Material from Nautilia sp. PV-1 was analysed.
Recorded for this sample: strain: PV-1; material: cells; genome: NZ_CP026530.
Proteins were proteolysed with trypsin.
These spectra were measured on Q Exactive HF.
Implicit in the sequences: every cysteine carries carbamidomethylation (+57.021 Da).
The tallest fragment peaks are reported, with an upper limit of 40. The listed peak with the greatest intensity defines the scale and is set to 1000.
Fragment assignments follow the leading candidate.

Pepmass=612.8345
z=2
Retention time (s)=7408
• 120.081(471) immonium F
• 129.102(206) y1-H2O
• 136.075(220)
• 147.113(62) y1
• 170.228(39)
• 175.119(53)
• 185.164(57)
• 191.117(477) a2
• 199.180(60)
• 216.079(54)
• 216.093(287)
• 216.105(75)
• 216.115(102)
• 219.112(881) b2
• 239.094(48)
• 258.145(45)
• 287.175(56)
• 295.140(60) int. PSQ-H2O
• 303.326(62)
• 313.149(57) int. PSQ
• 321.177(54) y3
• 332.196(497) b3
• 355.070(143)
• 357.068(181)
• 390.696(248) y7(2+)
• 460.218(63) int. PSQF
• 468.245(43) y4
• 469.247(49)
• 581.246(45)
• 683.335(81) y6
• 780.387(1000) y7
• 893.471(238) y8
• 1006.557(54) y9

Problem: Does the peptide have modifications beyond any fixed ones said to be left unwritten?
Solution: No reportable modification.

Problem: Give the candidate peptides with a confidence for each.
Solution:
#1 AFLLPSQFSSK, probability 0.99

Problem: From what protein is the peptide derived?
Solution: NH(3)-dependent NAD(+) synthetase (nadE, B9L8S4, Nautilia profundicola), residues 69 to 79.